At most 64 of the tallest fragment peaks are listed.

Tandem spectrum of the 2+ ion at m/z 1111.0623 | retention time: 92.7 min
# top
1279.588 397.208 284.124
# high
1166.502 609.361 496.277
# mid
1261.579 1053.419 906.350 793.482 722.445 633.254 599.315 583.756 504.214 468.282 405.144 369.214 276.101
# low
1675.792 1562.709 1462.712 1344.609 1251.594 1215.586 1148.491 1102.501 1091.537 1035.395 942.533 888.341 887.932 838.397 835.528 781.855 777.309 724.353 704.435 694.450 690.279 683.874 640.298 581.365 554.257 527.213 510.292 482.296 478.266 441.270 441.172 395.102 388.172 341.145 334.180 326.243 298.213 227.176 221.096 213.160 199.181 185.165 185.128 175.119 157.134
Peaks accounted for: y2 = 221.096, y3 = 334.180, y9 = 942.533, b2 = 276.101, b3 = 405.144, b4 = 504.214, b5 = 633.254, b6 = 690.279, b7 = 777.309, b8 = 906.350, b9 = 1053.419, b10 = 1166.502, b11 = 1279.588, b14 = 1562.709, b15 = 1675.792, b3-CH4SO = 341.145, b8-H2O = 888.341, b10-CH4SO = 1102.501, b10-H2O = 1148.491, b11-CH4SO = 1215.586, b11-H2O = 1261.579, a11 = 1251.594, internal PAD = 284.124, internal LLA = 298.213, internal LVL = 326.243, internal LPAD = 397.208, internal DLVL = 441.270, internal PADLV = 496.277, internal PADLVL = 609.361
Putative peptide: M(+15.99)QEVEGSEFILPADLVLLAM
Estimated confidence: 99%
Monoisotopic mass: 2220.1058 Da | Precursor mass error: +1.9 ppm | Share of listed intensity explained: 71% | Cleavages seen: 14 of 19 | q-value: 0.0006 | Neutral mass: 2220.110 Da | Peptide ends: one end was not made by the enzyme | Stretches of unproven order: M1-Q2, P12-D14, V16-L17, A19-M20

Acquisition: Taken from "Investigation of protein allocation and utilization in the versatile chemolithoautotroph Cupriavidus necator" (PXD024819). The sample originates from Cupriavidus necator H16. Experimental condition: strain: H16 (DSM 428); genome: GCA_000009285.2; material: whole cells; setting: chemostat steady state; medium: minimal medium, ammonium limitation (fructose carbon source); dilution rate: 0.25 per hour. Enzyme used for proteolysis: trypsin. Acquisition: HCD on Q Exactive HF.